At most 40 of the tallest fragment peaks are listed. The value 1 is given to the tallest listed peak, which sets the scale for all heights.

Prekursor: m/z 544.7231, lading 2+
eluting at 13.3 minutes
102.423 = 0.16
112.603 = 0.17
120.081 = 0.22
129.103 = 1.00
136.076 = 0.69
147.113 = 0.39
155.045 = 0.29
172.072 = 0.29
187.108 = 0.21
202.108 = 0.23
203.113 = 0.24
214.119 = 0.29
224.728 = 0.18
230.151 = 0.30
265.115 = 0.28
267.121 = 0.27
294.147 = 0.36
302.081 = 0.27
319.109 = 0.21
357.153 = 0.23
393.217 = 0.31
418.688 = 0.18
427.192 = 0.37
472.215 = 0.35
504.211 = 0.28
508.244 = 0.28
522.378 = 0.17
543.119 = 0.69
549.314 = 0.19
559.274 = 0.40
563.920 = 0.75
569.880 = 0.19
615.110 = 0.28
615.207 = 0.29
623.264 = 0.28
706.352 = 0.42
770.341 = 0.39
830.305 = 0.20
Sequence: GNM[+15.9949]FDDVM[+15.9949]K
Assignment confidence: 99%
Precursor error: +0.2 ppm
Share of listed intensity explained: 41%
Bonds covered: 7 of 8
From protein: DNA FtsK/SpoIIIE translocase (ftsK, Q18BI9)
Location: 118-126
Neutral mass: 1087.432 Da
Fragment assignments:
102.423 = 0.16 = ?
112.603 = 0.17 = ?
120.081 = 0.22 = imm F
129.103 = 1.00 = y1-H2O
136.076 = 0.69 = ?
147.113 = 0.39 = y1
155.045 = 0.29 = b2-NH3
172.072 = 0.29 = b2
187.108 = 0.21 = ?
202.108 = 0.23 = ?
203.113 = 0.24 = ?
214.119 = 0.29 = ?
224.728 = 0.18 = ?
230.151 = 0.30 = y2-CH4SO
265.115 = 0.28 = ?
267.121 = 0.27 = ?
294.147 = 0.36 = y2
302.081 = 0.27 = b3-NH3
319.109 = 0.21 = b3
357.153 = 0.23 = ?
393.217 = 0.31 = y3
418.688 = 0.18 = ?
427.192 = 0.37 = ?
472.215 = 0.35 = ?
504.211 = 0.28 = ?
508.244 = 0.28 = y4
522.378 = 0.17 = ?
543.119 = 0.69 = ?
549.314 = 0.19 = ?
559.274 = 0.40 = y5-CH4SO
563.920 = 0.75 = ?
569.880 = 0.19 = ?
615.110 = 0.28 = ?
615.207 = 0.29 = ?
623.264 = 0.28 = y5
706.352 = 0.42 = ?
770.341 = 0.39 = y6
830.305 = 0.20 = ?

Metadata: The sample is from Clostridioides difficile 630. The sample: strain: 630Δerm; genotype: wild type; material: cells; medium: brain heart infusion; treatment: none (control, before nisin); time: 0 min; extract: membrane fraction; method: Q Exactive, top10 DDA. Digestion protease: trypsin. Fragmentation was carried out by HCD.